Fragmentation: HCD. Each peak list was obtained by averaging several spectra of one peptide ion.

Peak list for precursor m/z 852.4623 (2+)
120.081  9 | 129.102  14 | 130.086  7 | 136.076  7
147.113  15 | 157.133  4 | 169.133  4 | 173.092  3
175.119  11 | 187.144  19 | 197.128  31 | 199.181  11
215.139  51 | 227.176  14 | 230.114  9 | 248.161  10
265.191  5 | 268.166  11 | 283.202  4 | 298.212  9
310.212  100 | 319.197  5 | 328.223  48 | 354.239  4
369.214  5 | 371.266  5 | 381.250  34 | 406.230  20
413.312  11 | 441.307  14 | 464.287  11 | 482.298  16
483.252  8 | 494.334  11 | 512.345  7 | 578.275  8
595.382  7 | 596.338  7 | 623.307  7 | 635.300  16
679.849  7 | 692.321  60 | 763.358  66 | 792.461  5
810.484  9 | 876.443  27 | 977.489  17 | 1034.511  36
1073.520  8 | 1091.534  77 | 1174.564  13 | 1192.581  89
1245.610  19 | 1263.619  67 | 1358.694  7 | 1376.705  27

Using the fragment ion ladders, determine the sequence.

With a charge of 2+, the precursor at m/z 852.4623 amounts to 1702.910 Da as a neutral molecule.

Beginning at water plus a proton (19.018), read the y ions from the C-terminus:
y1 147.113: +128.095 = K
y2 248.161: +101.048 = T
y3 319.197: +71.036 = A
y4 406.230: +87.033 = S
y6 578.275: +172.045 = possibly D + G (order not shown)
y7 635.300: +57.025 = G
y8 692.321: +57.021 = G
y9 763.358: +71.037 = A
y10 876.443: +113.085 = L/I
y11 977.489: +101.046 = T
y12 1034.511: +57.022 = G
y13 1091.534: +57.023 = G
y14 1192.581: +101.047 = T
y15 1263.619: +71.038 = A
y16 1376.705: +113.086 = L/I
Remainder from the last y ion to MH+: 327.21 = a gap, not read here

b-ion series, N-terminus onward, starting at 1.007 (a proton):
b2 215.139: +214.132 = possibly L/I + T (order not shown)
b3 328.223: +113.084 = L/I
b4 441.307: +113.084 = L/I
b5 512.345: +71.038 = A

So far the sequence reads (214.132 Da)LLATGGTLAGG(172.045 Da)SATK, with masses in place of the unread parts. Mass does not tell L from I, so L stands for either.

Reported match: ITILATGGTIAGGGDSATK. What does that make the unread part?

214.132: IT, 214.132 by calculation
172.045: GD, 172.048 by calculation
Its calculated mass is 1702.910 Da, and the precursor gives 1702.910.

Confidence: 99%
Interpreted peaks:
129.102 y1-18
130.086 y1-17
147.113 y1
173.092 AT internal
187.144 a2
197.128 b2-18
199.181 IL-28 internal
215.139 b2
227.176 IL internal
230.114 ATG internal
248.161 y2
298.212 ILA internal
310.212 b3-18
319.197 y3
328.223 b3
406.230 y4
413.312 a4
441.307 b4
494.334 b5-18
512.345 b5
578.275 y6
595.382 b6-18
623.307 y15-18^2+
635.300 y7
679.849 y16-18^2+
692.321 y8
763.358 y9
876.443 y10
977.489 y11
1034.511 y12
1073.520 y13-18
1091.534 y13
1174.564 y14-18
1192.581 y14
1245.610 y15-18
1263.619 y15
1358.694 y16-18
1376.705 y16